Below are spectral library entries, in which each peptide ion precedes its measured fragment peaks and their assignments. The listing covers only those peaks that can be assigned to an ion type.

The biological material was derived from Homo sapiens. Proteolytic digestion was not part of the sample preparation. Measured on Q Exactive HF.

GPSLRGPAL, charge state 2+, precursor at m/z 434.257
127.0871 = 35 = a_2
132.1024 = 9 = y_1
155.0819 = 23 = b_2
242.1140 = 5 = b_3
300.1918 = 6 = y_3
425.2516 = 5 = p-H2O++
568.3212 = 5 = b_6
626.3998 = 40 = y_6
695.4225 = 19 = y_7-H2O
713.4315 = 100 = y_7
810.4858 = 20 = y_8
Reliability: 0.98

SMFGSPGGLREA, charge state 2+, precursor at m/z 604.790
84.0450 = 3 = Imm-E-H2O
86.0972 = 23 = Imm-L/I
104.0535 = 3 = Imm-M
120.0813 = 21 = Imm-F
191.0854 = 19 = a_2
205.0976 = 4 = int(FG)
219.0802 = 15 = b_2
292.1305 = 6 = int(FGS)
545.3053 = 4 = y_5
602.3271 = 6 = y_6
699.3801 = 100 = y_7
768.4023 = 13 = y_8-H2O
786.4131 = 15 = y_8
825.4207 = 4 = y_9-H2O
843.4342 = 51 = y_9
972.4825 = 4 = b_10-H2O
Reliability: 0.99